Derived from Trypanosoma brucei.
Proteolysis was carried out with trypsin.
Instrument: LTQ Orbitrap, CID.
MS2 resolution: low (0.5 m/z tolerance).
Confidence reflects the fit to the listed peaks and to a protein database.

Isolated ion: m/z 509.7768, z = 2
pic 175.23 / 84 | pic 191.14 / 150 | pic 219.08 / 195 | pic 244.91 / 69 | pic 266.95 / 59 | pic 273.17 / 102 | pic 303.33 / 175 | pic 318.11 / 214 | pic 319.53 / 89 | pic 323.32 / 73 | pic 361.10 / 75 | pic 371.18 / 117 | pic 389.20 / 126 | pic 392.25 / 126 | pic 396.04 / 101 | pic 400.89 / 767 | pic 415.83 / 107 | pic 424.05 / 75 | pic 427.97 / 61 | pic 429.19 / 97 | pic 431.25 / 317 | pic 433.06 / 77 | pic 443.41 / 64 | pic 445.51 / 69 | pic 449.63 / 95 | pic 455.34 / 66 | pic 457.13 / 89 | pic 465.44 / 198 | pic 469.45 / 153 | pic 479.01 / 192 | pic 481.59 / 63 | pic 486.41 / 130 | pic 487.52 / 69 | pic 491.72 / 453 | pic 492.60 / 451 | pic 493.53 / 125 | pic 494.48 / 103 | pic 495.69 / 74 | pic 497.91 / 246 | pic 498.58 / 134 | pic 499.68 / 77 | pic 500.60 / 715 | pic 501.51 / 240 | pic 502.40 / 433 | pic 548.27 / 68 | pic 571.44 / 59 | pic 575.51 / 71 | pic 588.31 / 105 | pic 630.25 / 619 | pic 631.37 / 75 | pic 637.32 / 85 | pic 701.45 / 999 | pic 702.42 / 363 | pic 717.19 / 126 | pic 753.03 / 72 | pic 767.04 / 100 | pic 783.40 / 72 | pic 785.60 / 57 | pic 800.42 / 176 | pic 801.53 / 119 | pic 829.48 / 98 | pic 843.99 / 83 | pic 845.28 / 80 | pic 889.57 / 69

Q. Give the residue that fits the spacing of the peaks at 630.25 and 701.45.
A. Spacing 71.20 -> alanine (A), residue mass 71.04.

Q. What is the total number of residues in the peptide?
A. Number of residues: 9.

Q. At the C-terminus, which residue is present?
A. R = arginine.

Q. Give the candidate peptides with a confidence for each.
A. AFVAQAQQR
Probability correct: 0.99
Lower-ranked matches: none

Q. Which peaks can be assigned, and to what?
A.
mz,ion
175.23,y1
303.33,y2
431.25,y3
502.40,y4
630.25,y5
701.45,y6
800.42,y7
400.89,y7(2+)
219.08,b2
318.11,b3
389.20,b4
588.31,b6
783.40,y7-NH3
371.18,b4-H2O
571.44,b6-NH3
191.14,a2
500.60,precursor-H2O(2+)
631.37,y5 13C
702.42,y6 13C

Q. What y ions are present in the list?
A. y1, y2, y3, y4, y5, y6 and y7.